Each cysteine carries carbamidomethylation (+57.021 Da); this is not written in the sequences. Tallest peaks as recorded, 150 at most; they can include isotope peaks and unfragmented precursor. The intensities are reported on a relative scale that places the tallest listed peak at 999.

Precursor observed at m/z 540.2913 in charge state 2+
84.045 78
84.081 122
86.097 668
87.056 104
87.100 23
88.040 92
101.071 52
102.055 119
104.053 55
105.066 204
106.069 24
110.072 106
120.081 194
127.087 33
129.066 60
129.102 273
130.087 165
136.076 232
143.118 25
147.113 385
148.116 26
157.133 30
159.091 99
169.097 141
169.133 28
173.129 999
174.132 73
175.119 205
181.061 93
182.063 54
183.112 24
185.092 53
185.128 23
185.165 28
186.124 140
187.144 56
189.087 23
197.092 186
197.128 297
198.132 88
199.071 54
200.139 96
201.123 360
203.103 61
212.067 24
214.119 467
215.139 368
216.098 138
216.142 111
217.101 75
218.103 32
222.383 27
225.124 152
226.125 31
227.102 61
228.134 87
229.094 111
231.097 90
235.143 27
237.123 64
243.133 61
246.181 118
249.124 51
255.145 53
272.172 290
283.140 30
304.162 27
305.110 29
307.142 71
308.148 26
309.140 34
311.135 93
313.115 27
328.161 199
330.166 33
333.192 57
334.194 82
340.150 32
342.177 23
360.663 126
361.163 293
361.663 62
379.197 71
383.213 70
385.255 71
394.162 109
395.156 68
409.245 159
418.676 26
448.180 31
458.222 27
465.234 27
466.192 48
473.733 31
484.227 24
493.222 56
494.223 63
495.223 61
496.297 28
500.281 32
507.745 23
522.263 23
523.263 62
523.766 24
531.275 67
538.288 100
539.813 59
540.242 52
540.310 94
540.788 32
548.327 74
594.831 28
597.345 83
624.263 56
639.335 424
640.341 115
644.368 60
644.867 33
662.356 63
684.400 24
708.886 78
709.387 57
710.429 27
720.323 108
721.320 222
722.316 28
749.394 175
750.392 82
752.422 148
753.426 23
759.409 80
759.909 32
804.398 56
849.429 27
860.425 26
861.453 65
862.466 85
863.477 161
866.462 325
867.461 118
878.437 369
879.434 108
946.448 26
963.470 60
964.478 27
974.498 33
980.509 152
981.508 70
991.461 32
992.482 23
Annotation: 147.113 -> y1 +K | 246.181 -> y2 +V | 409.245 -> y3 +Y | 538.288 -> y4 +E | 639.335 -> y5 +T | 752.422 -> y6 +L | 866.462 -> y7 +N | 980.509 -> y8 +N | 214.119 -> b2 +VN | 328.161 -> b3 +N | 129.102 -> y1-18 | 130.087 -> y1-17 | 849.429 -> y7-17 | 963.470 -> y8-17 | 197.092 -> b2-17 | 311.135 -> b3-17 | 186.124 -> a2 | 342.177 -> int NNL | 394.162 -> int TEY | 458.222 -> int NLTE | 84.045 -> E-18 immonium | 84.081 -> K-17 immonium | 86.097 -> L/I immonium | 87.056 -> N immonium | 102.055 -> E immonium | 136.076 -> Y immonium | 87.100 -> L/I immonium iso1 | 148.116 -> y1 iso1 | 640.341 -> y5 iso1 | 753.426 -> y6 iso1 | 867.461 -> y7 iso1 | 964.478 -> y8-17 iso1 | 981.508 -> y8 iso1
Top hit: VNNLTEYVK (near certain, 99%)
Modified residues: none
Molecular formula: C48H78N12O16
Cleavages seen: 8 of 8
Source protein: Protein CutA homolog (PSYICH_LOCUS12993, A0A9P0D8D5)
Location: 108-116
Taxon: Psylliodes chrysocephalus
Neutral mass: 1078.568 Da

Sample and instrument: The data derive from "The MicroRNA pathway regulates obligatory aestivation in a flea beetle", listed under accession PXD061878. Biological source: Psylliodes chrysocephalus. Protease: trypsin. Precursors were fragmented using HCD; instrument: Q Exactive.